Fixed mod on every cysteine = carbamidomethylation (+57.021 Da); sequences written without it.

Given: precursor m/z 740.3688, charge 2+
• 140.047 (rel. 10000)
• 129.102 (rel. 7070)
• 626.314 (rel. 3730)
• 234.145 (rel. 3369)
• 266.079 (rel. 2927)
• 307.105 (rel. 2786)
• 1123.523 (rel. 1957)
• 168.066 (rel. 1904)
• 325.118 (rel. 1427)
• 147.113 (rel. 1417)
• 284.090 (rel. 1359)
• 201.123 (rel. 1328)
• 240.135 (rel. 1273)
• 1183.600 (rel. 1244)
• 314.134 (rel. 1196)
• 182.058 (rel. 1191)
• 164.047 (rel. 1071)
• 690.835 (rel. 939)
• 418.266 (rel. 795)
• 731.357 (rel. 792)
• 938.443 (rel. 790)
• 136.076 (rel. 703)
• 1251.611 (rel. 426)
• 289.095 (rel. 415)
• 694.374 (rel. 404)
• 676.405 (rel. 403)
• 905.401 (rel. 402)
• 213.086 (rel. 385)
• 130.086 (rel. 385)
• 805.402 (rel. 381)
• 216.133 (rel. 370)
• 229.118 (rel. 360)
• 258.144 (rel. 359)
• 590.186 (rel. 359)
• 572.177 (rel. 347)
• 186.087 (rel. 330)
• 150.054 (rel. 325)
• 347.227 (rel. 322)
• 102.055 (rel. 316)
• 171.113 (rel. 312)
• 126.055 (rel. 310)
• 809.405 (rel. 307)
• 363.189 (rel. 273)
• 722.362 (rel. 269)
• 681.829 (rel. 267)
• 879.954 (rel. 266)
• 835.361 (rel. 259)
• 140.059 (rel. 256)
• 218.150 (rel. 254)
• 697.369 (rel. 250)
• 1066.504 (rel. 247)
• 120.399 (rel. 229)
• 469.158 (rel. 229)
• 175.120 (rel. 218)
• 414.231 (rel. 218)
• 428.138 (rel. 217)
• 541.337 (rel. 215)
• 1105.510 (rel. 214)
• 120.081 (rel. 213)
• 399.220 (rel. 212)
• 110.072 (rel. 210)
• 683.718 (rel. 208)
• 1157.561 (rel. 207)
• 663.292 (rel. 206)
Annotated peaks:
| m/z | ion |
|---|---|
| 102.055 | immonium E |
| 120.081 | immonium F |
| 129.102 | y1-H2O |
| 130.086 | y1-NH3 |
| 147.113 | y1 |
| 201.123 | a2 |
| 216.133 | y2-H2O |
| 229.118 | b2 |
| 234.145 | y2 |
| 347.227 | y3 |
| 414.231 | b4 |
| 418.266 | y4 |
| 626.314 | y11++ |
| 681.829 | y12-H2O++ |
| 690.835 | y12++ |
| 694.374 | y6 |
| 731.357 | precursor-H2O++ |
| 809.405 | y7 |
| 938.443 | y8 |
| 1066.504 | y9 |
| 1105.510 | y10-H2O |
| 1123.523 | y10 |
| 1251.611 | y11 |
Candidate sequences:
  VEKGQEDFEAISK, firm
Formula: C64H102N16O24 | Calculated monoisotopic mass: 1478.7253 Da | Precursor mass error: -1.5 ppm | Bonds covered: 11 of 12 | From protein: Sorting nexin-2 (NEMVEDRAFT_v1g134716, A7SW17) | Residues: 329-341 | Protein's organism: Nematostella vectensis | Measured neutral mass: 1478.723 Da

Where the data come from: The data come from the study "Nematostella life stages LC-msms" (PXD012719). The material is from Nematostella vectensis. Protein cleavage by trypsin. Precursors were fragmented using HCD; instrument: Q Exactive.